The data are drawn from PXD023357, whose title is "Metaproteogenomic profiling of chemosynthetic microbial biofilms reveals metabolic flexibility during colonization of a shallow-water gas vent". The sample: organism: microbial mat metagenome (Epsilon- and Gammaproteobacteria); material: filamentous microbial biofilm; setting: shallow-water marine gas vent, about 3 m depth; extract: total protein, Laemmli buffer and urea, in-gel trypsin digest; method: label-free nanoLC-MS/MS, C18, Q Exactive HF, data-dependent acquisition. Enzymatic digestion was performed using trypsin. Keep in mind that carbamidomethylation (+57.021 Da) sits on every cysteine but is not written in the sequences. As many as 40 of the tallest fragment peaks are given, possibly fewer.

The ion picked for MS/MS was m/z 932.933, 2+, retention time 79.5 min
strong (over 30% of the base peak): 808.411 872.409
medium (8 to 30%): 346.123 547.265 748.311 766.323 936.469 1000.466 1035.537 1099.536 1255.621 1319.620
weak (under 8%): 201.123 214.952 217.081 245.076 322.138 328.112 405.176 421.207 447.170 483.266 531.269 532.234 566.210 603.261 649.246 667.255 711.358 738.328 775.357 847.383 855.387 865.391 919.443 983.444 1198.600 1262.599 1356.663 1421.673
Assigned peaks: 547.265 -> y4; 775.357 -> y6 +PM; 872.409 -> y7 +P; 1000.466 -> y8 +Q; 1099.536 -> y9 +V; 1262.599 -> y10 +Y; 1319.620 -> y11 +G; 201.123 -> b2 +VT; 603.261 -> b6; 766.323 -> b7 +Y; 865.391 -> b8 +V; 483.266 -> y4-CH4SO; 711.358 -> y6-CH4SO; 808.411 -> y7-CH4SO; 855.387 -> y7-NH3; 936.469 -> y8-CH4SO; 983.444 -> y8-NH3; 1035.537 -> y9-CH4SO; 1198.600 -> y10-CH4SO; 1255.621 -> y11-CH4SO; 1356.663 -> y12-CH4SO; 748.311 -> b7-H2O; 847.383 -> b8-H2O; 738.328 -> a7; 217.081 -> int(TD); 245.076 -> int(DE); 322.138 -> int(TGY); 328.112 -> int(TDE-H2O); 346.123 -> int(TDE); 421.207 -> int(TGYV); 447.170 -> int(TDET)
Candidates:
1) VTDETGYVQPPMPQM[Oxidation]R	70%
2) VTDETGYVQPPM[Oxidation]PQMR	30%
Same sequence; the site is what is uncertain.
Observed mass: 1863.851 Da